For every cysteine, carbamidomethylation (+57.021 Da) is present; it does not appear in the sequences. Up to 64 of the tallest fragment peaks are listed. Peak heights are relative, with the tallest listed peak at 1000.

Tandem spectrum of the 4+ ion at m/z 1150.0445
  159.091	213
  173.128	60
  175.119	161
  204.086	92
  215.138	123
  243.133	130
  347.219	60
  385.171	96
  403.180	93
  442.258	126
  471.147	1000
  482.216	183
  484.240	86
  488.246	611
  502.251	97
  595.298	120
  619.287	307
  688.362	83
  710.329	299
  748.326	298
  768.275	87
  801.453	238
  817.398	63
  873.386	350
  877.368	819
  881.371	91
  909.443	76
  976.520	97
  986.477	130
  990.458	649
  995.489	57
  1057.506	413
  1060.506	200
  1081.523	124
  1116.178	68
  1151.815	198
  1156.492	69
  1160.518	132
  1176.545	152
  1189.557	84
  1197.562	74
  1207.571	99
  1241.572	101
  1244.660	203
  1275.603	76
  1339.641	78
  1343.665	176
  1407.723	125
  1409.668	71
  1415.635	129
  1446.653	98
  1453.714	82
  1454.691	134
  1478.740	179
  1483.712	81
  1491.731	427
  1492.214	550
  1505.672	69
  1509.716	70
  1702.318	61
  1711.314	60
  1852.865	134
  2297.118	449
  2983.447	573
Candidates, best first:
* LEPGKEYLIMGLDGATYDLEGHPQYLLDSNSWIEEMPSER picked at isotope +1 (long shot)
* LEPGKEYLIMGLDGATYDLEGHPQYLLDSN(+0.98)SWIEEMPSER (long shot)
* LEPGKEYLIMGLDGATYDLEGHPQ(+0.98)YLLDSNSWIEEMPSER (long shot)
Precursor neutral mass: 4596.149 Da (M+1 peak)
Marked peaks (best match):
mz,ion
159.091,imm(W)
175.119,y1
215.138,a2
243.133,b2
488.246,y4
619.287,y5
688.362,int PGKEYL
748.326,y6
817.398,b7
877.368,y7
990.458,y8
1176.545,y9
1446.653,y12-H2O
1702.318,b31-NH3^2

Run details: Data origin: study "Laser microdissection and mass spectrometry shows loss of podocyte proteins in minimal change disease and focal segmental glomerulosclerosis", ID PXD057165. The specimen is from Homo sapiens. Observational proteomic study comparing podocyte proteins in laser-microdissected glomeruli from kidney biopsies of adults with minimal change disease and primary focal segmental glomerulosclerosis against membranous nephropathy (proteinuric control) and time-zero kidney transplant biopsies (nonproteinuric control). Each case was processed and analysed separately by label-free LC-MS/MS. Sample conditions: material: kidney glomeruli (laser-microdissected, FFPE biopsy); clinical group: membranous nephropathy. Proteolytic enzyme: trypsin. Spectra were acquired on Q Exactive.